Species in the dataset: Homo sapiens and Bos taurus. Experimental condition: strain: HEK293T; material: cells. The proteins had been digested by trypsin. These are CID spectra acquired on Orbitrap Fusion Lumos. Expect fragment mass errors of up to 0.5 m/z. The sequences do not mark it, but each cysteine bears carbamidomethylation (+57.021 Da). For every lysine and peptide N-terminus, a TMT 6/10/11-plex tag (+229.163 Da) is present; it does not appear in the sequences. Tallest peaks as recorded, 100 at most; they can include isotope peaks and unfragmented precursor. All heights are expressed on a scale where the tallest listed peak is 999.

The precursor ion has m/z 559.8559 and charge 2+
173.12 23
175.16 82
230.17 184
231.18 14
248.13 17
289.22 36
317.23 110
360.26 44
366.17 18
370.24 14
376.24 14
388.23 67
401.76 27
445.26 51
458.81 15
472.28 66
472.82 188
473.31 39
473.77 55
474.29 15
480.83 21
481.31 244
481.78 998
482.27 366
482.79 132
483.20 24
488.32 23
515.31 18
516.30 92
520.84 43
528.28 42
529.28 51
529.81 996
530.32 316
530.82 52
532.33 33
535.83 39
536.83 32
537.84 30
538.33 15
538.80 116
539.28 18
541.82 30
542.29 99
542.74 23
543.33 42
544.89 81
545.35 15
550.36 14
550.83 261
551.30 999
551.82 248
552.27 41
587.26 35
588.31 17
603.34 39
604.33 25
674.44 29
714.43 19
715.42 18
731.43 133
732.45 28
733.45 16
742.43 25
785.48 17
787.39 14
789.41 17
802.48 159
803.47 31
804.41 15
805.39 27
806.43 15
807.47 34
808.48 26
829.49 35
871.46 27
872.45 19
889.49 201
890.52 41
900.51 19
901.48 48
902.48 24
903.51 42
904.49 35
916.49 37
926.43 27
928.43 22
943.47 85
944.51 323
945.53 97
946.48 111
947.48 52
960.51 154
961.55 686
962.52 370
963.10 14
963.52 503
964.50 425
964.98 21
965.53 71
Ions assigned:
y1: 175.16
a1: 289.22
b1: 317.23
a2: 360.26
b2: 388.23
b3: 445.26
b6²⁺: 472.82
b4: 516.30
y2: 532.33
precursor-H2O²⁺: 551.30
b5: 587.26
b5 isotope: 588.31
y3: 603.34
y4: 674.44
y5: 731.43
y5 isotope: 732.45
y6: 802.48
y6 isotope: 803.47
b6: 944.51
b6 isotope: 945.53
Likeliest peptide: SAGAAKR - very high, 99%
Mods: only the fixed ones
Elemental formula: C42[13C]8H89N13[15N]2O13
Calculated monoisotopic mass: 1117.6973 Da
Mass error: -0.1 ppm
Matched intensity: 24%
Backbone bonds with an ion: 6 of 6
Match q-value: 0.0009